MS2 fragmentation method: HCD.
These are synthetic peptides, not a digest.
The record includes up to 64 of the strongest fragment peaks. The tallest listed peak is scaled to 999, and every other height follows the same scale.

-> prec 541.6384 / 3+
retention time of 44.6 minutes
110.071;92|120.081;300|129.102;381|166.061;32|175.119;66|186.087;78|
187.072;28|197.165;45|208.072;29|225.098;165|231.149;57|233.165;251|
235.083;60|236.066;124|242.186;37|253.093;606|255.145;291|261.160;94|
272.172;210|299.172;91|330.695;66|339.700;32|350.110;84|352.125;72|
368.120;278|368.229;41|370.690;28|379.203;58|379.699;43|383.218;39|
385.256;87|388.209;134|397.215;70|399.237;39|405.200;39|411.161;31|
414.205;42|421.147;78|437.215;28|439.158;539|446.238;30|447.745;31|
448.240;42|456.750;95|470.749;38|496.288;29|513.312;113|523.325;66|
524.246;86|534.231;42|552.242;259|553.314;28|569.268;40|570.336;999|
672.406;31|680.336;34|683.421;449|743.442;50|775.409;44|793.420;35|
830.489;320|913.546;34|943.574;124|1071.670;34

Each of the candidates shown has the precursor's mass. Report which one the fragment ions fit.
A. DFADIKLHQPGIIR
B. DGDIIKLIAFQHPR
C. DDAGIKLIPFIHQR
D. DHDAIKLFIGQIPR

Selected: D, DHDAIKLFIGQIPR. Compare the matched b and y ions: 3 for A, 2 for B, 2 for C and 17 for D.

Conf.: 0.99
Peak labels: 110.07 is imm. H | 120.08 is imm. F | 175.12 is y1 | 186.09 is int GQ | 187.07 is int DA | 225.10 is a2 | 233.17 is int LF-CO | 235.08 is b2-H2O | 242.19 is int IK | 253.09 is b2 | 255.15 is y2-NH3 | 261.16 is int LF | 272.17 is y2 | 299.17 is int IGQ | 350.11 is b3-H2O | 368.12 is b3 | 368.23 is y3-NH3 | 385.26 is y3 | 388.21 is b7-H2O^2+ | 397.22 is b7^2+ | 411.16 is a4 | 421.15 is b4-H2O | 437.22 is int HDAI | 439.16 is b4 | 446.24 is int FIGQ | 470.75 is b8^2+ | 496.29 is y4-NH3 | 513.31 is y4 | 524.25 is a5 | 534.23 is b5-H2O | 552.24 is b5 | 553.31 is y5-NH3 | 570.34 is y5 | 680.34 is b6 | 683.42 is y6 | 775.41 is b7-H2O | 793.42 is b7 | 830.49 is y7 | 943.57 is y8 | 1071.67 is y9